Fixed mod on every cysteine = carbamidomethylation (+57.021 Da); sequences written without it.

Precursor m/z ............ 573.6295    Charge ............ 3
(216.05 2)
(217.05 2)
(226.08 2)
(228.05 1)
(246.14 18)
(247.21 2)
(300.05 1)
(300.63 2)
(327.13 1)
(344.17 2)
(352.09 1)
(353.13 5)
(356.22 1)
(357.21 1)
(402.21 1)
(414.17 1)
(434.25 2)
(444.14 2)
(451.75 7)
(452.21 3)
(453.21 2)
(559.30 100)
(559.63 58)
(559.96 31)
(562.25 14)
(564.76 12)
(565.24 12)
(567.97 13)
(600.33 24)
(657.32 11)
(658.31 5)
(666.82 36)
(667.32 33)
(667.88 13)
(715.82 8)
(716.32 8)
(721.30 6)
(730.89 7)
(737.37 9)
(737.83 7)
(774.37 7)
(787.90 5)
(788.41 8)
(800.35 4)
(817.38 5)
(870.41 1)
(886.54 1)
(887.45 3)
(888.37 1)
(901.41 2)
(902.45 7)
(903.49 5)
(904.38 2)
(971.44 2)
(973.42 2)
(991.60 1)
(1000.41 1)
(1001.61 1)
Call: [Carbamyl]-TNKGELMSSKPQEVK
Posterior probability: 85%
Chemical formula: C71H123N21O26S
Mass error: -0.1 ppm
Precursor neutral mass: 1717.867 Da
Residues the ladder does not order: G4-M7, S8-K10, P11-E13, V14-K15
Matched peaks: 246.14 -> y2; 600.33 -> y5; 300.63 -> y5^2; 902.45 -> y8; 451.75 -> y8^2; 666.82 -> y12^2; 730.89 -> y13^2; 788.41 -> y14^2; 817.38 -> b7; 559.96 -> b10^2; 737.37 -> b13^2; 564.76 -> y10-18^2; 800.35 -> b7-17; 887.45 -> b8-17; 567.97 -> parent-18^3; 888.37 -> b8-17 iso1; 903.49 -> y8 iso1

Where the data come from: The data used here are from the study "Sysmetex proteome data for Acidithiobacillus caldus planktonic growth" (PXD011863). Taxonomy: Acidithiobacillus caldus. Experimental condition: material: planktonic cells. Protease: trypsin. Spectrometer: LTQ Orbitrap Elite. Fragment masses are of low resolution, good to about 0.5 m/z.